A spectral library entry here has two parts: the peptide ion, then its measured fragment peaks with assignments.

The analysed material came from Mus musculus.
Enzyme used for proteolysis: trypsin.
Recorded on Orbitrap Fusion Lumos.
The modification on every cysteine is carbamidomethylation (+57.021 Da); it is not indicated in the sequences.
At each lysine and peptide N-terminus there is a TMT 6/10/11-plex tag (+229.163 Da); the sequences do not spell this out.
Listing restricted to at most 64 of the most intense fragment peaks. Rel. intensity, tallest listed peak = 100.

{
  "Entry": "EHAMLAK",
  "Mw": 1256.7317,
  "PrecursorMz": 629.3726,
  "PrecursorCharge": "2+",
  "mz": [110.071,157.132,175.119,175.156,181.108,188.159,209.103,219.153,229.166,230.170,248.180,267.109,287.190,291.188,322.133,331.217,338.146,340.144,359.212,376.275,376.294,410.185,425.233,433.297,447.312,447.336,450.270,453.227,456.292,468.276,492.300,496.271,532.365,539.313,541.225,542.349,551.309,560.396,565.318,567.308,571.242,611.323,620.366,654.310,670.354,691.436,698.349,725.348,742.408,762.473,783.438,811.432,882.469,899.532,900.478,927.458,945.488,1010.568,1028.573,1070.583,1082.597,1083.593,1099.612,1100.613],
  "relInt": [11,8,5,12,4,13,16,2,2,100,6,2,2,2,7,37,4,8,61,45,2,2,2,19,49,3,8,4,3,26,2,54,7,14,5,4,4,38,3,55,3,4,3,3,10,45,50,2,4,48,6,31,17,32,5,2,3,2,12,2,2,7,11,57],
  "label": ["imm(H)","","","","internal HA-CO","","internal HA","","","cleaved tag","","","","","","a1","","internal HAM","b1","y1","","","","","y2","","y6^2+","internal HAML","","a2","","b2","","a3","","","","y3","","b3","","","p-H2O^2+","","a4","y4","b4","","","y5","a5","b5","b6","y6","","","","","","","","","",""]
}
Certainty: 99%

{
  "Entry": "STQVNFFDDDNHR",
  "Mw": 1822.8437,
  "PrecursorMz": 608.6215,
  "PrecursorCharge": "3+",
  "mz": [110.071,120.080,158.092,175.118,183.113,202.202,214.118,217.096,230.170,234.123,248.180,252.109,289.207,295.151,312.177,316.164,317.202,320.359,364.167,374.223,376.275,390.254,400.239,409.193,417.265,418.249,426.220,430.209,435.276,484.606,494.296,495.146,502.282,513.102,518.313,524.220,528.298,541.247,546.169,546.308,551.344,556.328,564.334,583.483,597.193,617.381,639.247,645.377,656.274,662.402,714.395,724.865,742.396,754.276,759.419,771.301,806.653,906.489,918.370,996.586,1065.437,1100.101,1152.712,1179.479],
  "relInt": [14,62,5,32,3,3,5,7,30,4,8,4,5,4,10,5,13,3,3,3,6,7,16,8,7,27,33,4,24,3,5,3,8,4,23,4,4,25,3,100,4,10,38,3,3,11,9,41,33,4,6,4,4,6,33,38,4,4,27,5,14,3,32,5],
  "label": ["imm(H)","imm(F)","y1-NH3","y1","","","internal VN","","cleaved tag","","","internal NH","a1","y2-NH3","y2","","b1","","","","","a2","b2-H2O","y3-NH3","","b2","y3","","","","","","","","a3","y4-NH3","b3-H2O","y4","","b3","","","","","","a4","y5-NH3","b4","y5","","","","b5-NH3","y6-NH3","b5","y6","","b6","y7","","y8","","","y9"]
}
Certainty: 99%

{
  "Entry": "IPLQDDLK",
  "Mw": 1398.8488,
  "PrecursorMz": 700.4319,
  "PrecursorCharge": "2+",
  "mz": [110.071,136.076,173.149,175.119,175.156,178.288,183.149,186.153,188.159,211.144,229.166,229.185,230.170,248.180,259.950,272.173,273.176,288.203,289.462,290.145,315.259,339.202,343.254,343.498,352.161,359.119,371.891,376.276,379.113,384.200,386.259,432.226,451.154,454.230,468.042,473.328,489.359,553.391,559.348,566.256,569.256,587.343,604.386,670.323,682.340,682.409,703.314,719.413,796.475,828.445,830.445,847.471,882.478,900.484,901.485,911.502,925.518,950.450,960.557,1039.599,1057.607,1149.189,1242.731,1243.731],
  "relInt": [3,11,2,4,7,2,7,2,6,5,3,2,100,4,2,2,93,2,2,3,45,3,37,2,3,2,2,20,4,2,2,2,3,3,2,14,29,4,2,4,3,2,14,2,3,4,3,10,2,3,3,9,2,3,7,6,2,3,5,2,53,2,3,9],
  "label": ["","","","","","","","","","","","","cleaved tag","","","","","","","","a1","internal PLQ","b1","","","internal QDD","","y1","","","","","","internal PLQD","","","y2","b3","","","internal PLQDD","","y3","","internal PLQDDL","","","y4","b5","","y5-NH3","y5","","","","b6","","","y6","y7-H2O","y7","","",""]
}
Certainty: 99%